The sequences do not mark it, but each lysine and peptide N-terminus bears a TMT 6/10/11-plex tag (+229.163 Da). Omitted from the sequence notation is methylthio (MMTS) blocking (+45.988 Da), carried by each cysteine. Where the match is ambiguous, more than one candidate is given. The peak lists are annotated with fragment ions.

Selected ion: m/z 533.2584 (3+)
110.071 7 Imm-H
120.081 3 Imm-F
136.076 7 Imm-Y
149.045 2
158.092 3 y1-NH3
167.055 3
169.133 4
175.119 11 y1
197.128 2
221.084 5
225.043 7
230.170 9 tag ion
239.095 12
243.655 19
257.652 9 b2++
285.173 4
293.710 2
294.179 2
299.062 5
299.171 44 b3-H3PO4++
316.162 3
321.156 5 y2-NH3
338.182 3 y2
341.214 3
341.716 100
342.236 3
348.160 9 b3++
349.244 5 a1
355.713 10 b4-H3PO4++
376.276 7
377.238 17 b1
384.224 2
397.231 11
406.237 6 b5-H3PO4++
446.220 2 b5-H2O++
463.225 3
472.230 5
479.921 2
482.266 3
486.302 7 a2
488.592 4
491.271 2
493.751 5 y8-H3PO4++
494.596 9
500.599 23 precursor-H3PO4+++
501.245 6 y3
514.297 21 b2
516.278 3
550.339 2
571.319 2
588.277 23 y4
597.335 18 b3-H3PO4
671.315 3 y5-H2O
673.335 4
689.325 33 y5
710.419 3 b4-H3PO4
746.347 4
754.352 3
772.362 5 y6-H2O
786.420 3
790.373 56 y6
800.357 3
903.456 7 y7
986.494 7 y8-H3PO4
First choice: FHT(+79.97)ITTSYYR 99%
Modifications: phosphorylation on T3
Molecular formula: C68[13C]4H106N16[15N]O22P
Calculated mass: 1596.7540 Da
Error: -0.4 ppm
Share of listed intensity explained: 60%
Protein: Ras-related protein Rab-10 (Rab10, P61027)
Residues: 71-80
Protein's organism: Mus musculus

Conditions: This one is from Mus musculus. Sample conditions: strain: C57BL/6J; material: quadriceps muscle; extract: TiO2 phosphopeptide enrichment (acetyl-lysine flow-through); sex: female; mixed groups: young, aged, aged + Corylin, pooled reference. Proteolytic enzyme: trypsin. The experiment used Orbitrap Fusion Lumos as its mass spectrometer.